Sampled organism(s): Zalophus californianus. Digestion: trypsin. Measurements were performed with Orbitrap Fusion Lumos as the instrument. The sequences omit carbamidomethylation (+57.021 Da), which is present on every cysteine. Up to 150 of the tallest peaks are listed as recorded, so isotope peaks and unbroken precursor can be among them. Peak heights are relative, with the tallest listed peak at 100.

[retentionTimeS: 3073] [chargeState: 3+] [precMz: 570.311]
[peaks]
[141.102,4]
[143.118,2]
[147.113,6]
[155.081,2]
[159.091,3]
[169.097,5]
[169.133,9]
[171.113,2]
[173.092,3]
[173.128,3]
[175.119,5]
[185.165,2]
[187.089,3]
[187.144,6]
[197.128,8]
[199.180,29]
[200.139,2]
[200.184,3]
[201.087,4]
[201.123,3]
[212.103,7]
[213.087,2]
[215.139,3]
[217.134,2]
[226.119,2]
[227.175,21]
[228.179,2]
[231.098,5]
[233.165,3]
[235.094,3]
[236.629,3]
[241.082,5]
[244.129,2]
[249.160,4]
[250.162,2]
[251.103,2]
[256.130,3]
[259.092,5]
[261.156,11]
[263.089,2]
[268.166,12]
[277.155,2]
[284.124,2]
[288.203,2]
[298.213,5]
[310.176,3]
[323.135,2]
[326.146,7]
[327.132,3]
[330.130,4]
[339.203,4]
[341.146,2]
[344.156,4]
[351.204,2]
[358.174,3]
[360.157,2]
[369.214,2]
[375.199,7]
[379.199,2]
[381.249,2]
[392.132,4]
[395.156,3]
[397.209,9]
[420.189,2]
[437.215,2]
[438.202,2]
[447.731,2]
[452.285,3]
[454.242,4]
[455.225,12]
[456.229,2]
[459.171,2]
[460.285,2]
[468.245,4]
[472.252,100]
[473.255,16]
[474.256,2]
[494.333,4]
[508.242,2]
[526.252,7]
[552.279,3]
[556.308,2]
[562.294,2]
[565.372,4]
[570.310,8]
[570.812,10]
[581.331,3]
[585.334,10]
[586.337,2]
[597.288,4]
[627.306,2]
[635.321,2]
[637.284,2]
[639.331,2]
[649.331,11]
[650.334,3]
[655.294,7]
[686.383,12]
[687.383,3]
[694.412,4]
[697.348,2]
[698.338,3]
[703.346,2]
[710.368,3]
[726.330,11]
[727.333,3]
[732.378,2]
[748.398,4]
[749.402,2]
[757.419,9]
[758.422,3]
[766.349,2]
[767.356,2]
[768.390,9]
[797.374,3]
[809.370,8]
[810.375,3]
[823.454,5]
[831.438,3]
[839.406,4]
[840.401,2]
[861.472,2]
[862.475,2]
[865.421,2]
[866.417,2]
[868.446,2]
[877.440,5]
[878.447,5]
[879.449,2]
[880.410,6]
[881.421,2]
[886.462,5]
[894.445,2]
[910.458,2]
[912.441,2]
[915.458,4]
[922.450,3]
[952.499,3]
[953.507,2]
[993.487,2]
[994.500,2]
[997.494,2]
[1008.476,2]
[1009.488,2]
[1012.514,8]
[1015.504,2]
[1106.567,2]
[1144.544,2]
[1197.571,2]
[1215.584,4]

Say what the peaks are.
141.102 AP-CO internal, 143.118 VA-CO internal, 147.113 y1, 155.081 AT-H2O internal, 169.097 AP internal, 169.133 PV-CO internal, 171.113 VA internal, 173.092 AT internal, 187.144 TI-CO internal, 197.128 PV internal, 199.180 a2, 200.184 a2 13C, 201.087 AE internal, 212.103 PN internal, 215.139 TI internal, 227.175 b2, 228.179 b2 13C, 231.098 EE-CO internal, 236.629 y4^2, 241.082 EE-H2O internal, 244.129 y2-NH3, 259.092 EE internal, 261.156 y2, 268.166 APV internal, 298.213 b3, 326.146 PNN internal, 330.130 AEE internal, 339.203 APVA internal, 358.174 y3-NH3, 375.199 y3, 381.249 IAPV internal, 397.209 PVAE internal, 454.242 y4-H2O, 455.225 y4-NH3, 456.229 y4-NH3 13C, 459.171 AEEE internal, 472.252 y4, 473.255 y4 13C, 474.256 y4 13C2, 494.333 b5, 526.252 PVAEE internal, 565.372 b6, 570.310 parent^3, 585.334 y5, 586.337 y5 13C, 655.294 PVAEEE internal, 686.383 y6, 687.383 y6 13C, 694.412 b7, 697.348 y13-H2O^2, 757.419 y7, 758.422 y7 13C, 823.454 b8, 868.446 y8-H2O, 886.462 y8, 952.499 b9, 953.507 b9 13C, 997.494 y9-H2O, 1015.504 y9, 1106.567 b11-H2O, 1144.544 y10, 1197.571 y11-H2O, 1215.584 y11

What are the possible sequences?
LIAPVAEEEATIPNNK
Match confidence: 99%
Other contenders: nothing close

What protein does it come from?
L-lactate dehydrogenase (LDHB, A0A6J2D2V7), residues 8 to 23 (shared; other genes: 4).

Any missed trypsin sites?
The peptide contains none.